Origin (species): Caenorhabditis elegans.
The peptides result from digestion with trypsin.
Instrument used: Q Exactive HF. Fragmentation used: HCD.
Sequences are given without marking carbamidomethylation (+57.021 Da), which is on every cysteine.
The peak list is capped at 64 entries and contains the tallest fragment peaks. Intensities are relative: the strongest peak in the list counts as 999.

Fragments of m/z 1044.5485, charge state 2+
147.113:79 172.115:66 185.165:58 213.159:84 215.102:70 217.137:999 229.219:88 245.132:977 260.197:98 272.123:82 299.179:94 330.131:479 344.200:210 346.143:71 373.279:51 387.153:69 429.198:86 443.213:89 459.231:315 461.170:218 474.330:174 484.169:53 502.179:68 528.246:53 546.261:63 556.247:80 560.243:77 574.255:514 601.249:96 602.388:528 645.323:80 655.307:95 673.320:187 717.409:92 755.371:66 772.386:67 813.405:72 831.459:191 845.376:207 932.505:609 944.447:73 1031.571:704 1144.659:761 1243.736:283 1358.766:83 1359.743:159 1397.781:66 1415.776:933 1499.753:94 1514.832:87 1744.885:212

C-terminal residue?
Lysine (K)

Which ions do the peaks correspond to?
147.11 y1, 260.20 y2, 373.28 y3, 474.33 y4, 602.39 y6, 717.41 y7, 831.46 y8, 932.51 y9, 1031.57 y10, 1144.66 y11, 1243.74 y12, 1358.77 y13, 1415.78 y14, 1514.83 y15, 1744.89 y17, 245.13 b2, 344.20 b3, 459.23 b4, 574.26 b5, 673.32 b6, 845.38 b8, 944.45 b9, 1397.78 y14-H2O, 556.25 b5-H2O, 655.31 b6-H2O, 217.14 a2, 546.26 a5, 185.17 internal-LV-CO, 213.16 internal-LV, 215.10 internal-VD, 272.12 internal-DVG, 330.13 internal-VDD, 387.15 internal-DDVG, 429.20 internal-VDDV, 443.21 internal-LVDD

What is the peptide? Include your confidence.
MLVDDVGDVIVTNDGATILK, secure

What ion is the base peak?
m/z 217.137 is assigned as a2, that is, the first 2 residues (ML), charge 1+, minus CO.